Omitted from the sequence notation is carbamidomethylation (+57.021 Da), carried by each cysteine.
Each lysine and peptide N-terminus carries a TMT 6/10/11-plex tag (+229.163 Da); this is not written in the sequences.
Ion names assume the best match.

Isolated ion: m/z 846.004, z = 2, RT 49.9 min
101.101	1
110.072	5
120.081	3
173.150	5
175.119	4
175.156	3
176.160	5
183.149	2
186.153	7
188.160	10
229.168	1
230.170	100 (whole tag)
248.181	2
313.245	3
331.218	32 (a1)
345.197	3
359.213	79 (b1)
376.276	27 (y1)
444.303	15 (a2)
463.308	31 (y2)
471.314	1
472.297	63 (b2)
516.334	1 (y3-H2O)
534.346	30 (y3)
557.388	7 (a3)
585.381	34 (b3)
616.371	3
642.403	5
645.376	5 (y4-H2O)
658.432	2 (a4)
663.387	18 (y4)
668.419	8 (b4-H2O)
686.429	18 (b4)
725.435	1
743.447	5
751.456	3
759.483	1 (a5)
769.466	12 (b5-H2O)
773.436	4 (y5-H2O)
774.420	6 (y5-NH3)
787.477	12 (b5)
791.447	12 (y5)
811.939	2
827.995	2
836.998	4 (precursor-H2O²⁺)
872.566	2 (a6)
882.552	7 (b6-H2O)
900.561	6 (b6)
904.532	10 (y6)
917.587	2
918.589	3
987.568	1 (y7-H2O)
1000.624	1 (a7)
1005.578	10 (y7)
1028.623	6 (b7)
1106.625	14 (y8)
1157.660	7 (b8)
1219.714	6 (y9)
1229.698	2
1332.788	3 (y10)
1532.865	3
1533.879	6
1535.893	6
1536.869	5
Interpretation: ELLTTLQEASK
ID confidence: 0.99
Mods: only the fixed ones | Theoretical neutral mass: 1689.9918 Da | Matched intensity: 85% | Cleavages seen: 10 of 10 | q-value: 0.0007 | Residues whose order the peaks leave open: none

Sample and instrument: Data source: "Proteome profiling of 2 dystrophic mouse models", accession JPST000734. The sample derives from Mus musculus. Experimental condition: strain: C57BL/6 background; material: tibialis anterior muscle; health: mixed: healthy and Duchenne muscular dystrophy models; time: 80 weeks of age; multiplexed genotypes: wild type, mdx, mdx52 (3 mice each); fraction: IEF fraction 47. Protein digestion was performed with trypsin. MS2 spectra: HCD, acquired on Q Exactive.